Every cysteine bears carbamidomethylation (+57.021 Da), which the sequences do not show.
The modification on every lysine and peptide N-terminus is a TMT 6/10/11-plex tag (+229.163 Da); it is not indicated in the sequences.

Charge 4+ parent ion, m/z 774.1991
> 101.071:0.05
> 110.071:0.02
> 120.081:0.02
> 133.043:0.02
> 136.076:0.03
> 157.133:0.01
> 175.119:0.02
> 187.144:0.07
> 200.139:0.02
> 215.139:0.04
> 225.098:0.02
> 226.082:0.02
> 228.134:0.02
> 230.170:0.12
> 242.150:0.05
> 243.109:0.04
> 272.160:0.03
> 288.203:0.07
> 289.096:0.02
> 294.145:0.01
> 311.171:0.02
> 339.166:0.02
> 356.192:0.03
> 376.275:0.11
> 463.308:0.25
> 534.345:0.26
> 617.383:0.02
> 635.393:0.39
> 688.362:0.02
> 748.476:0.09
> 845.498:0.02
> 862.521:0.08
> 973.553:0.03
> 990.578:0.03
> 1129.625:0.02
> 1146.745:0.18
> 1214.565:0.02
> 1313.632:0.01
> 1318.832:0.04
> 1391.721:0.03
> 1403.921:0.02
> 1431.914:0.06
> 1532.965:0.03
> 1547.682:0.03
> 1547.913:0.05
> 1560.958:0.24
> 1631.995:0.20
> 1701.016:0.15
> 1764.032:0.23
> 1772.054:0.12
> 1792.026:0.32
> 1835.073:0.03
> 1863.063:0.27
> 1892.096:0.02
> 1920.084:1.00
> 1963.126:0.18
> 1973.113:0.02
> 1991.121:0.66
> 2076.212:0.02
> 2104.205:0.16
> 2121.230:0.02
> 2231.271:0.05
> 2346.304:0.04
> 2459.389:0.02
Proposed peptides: {"SKKDATLEACAGALQNLTASK": 0.99}
Modifications: only the fixed ones
Formula: C122[13C]16H237N31[15N]4O41S
Calculated monoisotopic mass: 3092.7675 Da
Mass error: -0.1 ppm
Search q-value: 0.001
Observed mass: 3092.767 Da
Explained peaks: Imm-Q at 101.071, Imm-C(cam) at 133.043, TL-CO internal at 187.144, NL-CO internal at 200.139, TL internal at 215.139, NL internal at 228.134, cleaved tag at 230.170, LQ internal at 242.150, QN internal at 243.109, CAG internal at 289.096, LQN internal at 356.192, y1 at 376.275, y2 at 463.308, y3 at 534.345, y4-H2O at 617.383, y4 at 635.393, y5 at 748.476, y6-NH3 at 845.498, y6 at 862.521, y7-NH3 at 973.553, y7 at 990.578, b4 at 1146.745, b6 at 1318.832, a7 at 1403.921, b7 at 1431.914, a8 at 1532.965, b8 at 1560.958, b9 at 1631.995, a10 at 1764.032, b10 at 1792.026, a11 at 1835.073, b11 at 1863.063, a12 at 1892.096, b12 at 1920.084, a13 at 1963.126, b13-H2O at 1973.113, b13 at 1991.121, a14 at 2076.212, b14 at 2104.205, b16 at 2346.304, b17 at 2459.389

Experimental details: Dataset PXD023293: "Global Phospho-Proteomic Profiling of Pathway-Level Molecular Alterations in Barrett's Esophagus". The origin of the sample is Homo sapiens. Recorded for this sample: material: esophageal biopsy; multiplexed: Barrett's esophagus, paired adjacent normal and non-Barrett's control biopsies. Digestion enzyme: trypsin. Acquisition instrument: Q Exactive HF-X. Where isotope peaks gave a fragment's charge, it was converted to its singly charged m/z.